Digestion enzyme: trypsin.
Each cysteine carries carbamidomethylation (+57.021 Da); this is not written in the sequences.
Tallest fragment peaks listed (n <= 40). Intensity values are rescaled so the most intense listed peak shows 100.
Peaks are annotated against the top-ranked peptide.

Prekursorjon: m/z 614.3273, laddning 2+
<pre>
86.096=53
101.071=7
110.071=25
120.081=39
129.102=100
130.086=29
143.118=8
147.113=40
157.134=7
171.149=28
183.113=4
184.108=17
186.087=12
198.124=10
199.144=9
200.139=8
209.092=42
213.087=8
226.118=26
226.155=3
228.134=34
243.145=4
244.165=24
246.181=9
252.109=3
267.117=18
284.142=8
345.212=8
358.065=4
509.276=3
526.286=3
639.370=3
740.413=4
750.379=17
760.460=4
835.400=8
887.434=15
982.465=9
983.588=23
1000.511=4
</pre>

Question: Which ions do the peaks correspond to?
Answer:
86.096  imm L/I
110.071  imm H
120.081  imm F
129.102  y1-H2O
130.086  y1-NH3
147.113  y1
200.139  a2
228.134  b2
246.181  y2
252.109  internal HN
750.379  y6
835.400  b7
887.434  y7
982.465  b8
1000.511  y8

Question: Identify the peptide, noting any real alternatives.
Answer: LNLHNENFVK 99%

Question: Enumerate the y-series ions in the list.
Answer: y1, y2, y6, y7 and y8.

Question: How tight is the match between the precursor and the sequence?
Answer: Taking 614.3277 as the calculated m/z, the error equals -0.6 ppm.